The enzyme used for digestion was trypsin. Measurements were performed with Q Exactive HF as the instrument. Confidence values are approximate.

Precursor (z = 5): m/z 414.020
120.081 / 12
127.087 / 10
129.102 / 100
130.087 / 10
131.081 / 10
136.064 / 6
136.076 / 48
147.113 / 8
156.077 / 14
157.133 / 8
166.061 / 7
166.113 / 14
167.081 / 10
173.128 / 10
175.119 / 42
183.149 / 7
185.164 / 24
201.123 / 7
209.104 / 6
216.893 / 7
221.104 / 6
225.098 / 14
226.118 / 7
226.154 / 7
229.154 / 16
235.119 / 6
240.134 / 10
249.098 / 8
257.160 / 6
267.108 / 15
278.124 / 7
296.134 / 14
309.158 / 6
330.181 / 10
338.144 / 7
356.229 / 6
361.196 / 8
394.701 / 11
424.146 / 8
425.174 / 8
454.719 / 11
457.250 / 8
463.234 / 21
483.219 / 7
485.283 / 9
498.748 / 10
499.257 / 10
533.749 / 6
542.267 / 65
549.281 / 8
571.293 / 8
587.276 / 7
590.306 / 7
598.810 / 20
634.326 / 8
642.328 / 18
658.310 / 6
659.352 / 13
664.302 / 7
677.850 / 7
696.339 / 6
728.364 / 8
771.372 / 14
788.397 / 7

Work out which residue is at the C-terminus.
It is arginine (R).

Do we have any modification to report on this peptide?
Modifications to report: none.

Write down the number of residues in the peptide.
19 amino acid residues.

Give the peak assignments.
[(175.119, "y(1)"), (659.352, "y(6)"), (330.181, "y(6)²⁺"), (788.397, "y(7)"), (394.701, "y(7)²⁺"), (463.234, "y(8)²⁺"), (309.158, "y(8)³⁺"), (498.748, "y(9)²⁺"), (542.267, "y(10)²⁺"), (598.810, "y(11)²⁺"), (634.326, "y(12)²⁺"), (677.850, "y(13)²⁺"), (571.293, "y(5)-NH3"), (642.328, "y(6)-NH3"), (771.372, "y(7)-NH3"), (454.719, "y(8)-NH3²⁺"), (533.749, "y(10)-NH3²⁺"), (226.154, "b(4)-H2O²⁺"), (185.164, "a(2)"), (278.124, "int(SAH-H2O)"), (296.134, "int(SAH)"), (338.144, "int(AHE)"), (356.229, "int(VKQ)"), (425.174, "int(SAHE)")]

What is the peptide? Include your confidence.
IVKQENSAISAHEAAGRER
How sure: near certain

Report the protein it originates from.
DUF1750-domain-containing protein (ALT_0634, A0AAN4PBV4, Aspergillus lentulus), residues 842 to 860 (shared; other genes: 3).